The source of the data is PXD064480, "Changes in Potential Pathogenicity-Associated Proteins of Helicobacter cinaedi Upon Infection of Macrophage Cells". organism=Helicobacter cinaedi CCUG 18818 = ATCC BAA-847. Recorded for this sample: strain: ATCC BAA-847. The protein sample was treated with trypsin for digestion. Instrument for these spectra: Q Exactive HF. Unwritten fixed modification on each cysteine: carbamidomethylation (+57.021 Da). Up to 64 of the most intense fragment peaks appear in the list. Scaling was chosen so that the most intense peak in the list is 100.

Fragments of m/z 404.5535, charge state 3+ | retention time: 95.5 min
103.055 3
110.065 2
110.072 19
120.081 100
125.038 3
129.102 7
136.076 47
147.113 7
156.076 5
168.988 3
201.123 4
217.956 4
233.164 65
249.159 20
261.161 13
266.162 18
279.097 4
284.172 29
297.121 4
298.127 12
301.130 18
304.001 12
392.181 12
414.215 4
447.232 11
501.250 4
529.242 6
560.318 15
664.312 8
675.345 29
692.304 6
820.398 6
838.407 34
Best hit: LFLYDLYHK
Posterior probability: 99%
Elemental formula: C61H86N12O14
Calculated mass: 1210.6386 Da
Precursor mass error: +0.0 ppm
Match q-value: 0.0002
Measured neutral mass: 1210.639 Da
Stretches of unproven order: L1-F2
Marked peaks:
* 110.072 = immonium H
* 120.081 = immonium F
* 129.102 = y1-H2O
* 136.076 = immonium Y
* 147.113 = y1
* 233.164 = a2
* 261.161 = b2
* 266.162 = y2-H2O
* 279.097 = internal-YD
* 284.172 = y2
* 301.130 = internal-YH
* 392.181 = internal-LYD
* 414.215 = internal-LYH
* 447.232 = y3
* 529.242 = internal-DLYH
* 560.318 = y4
* 675.345 = y5
* 820.398 = y6-H2O
* 838.407 = y6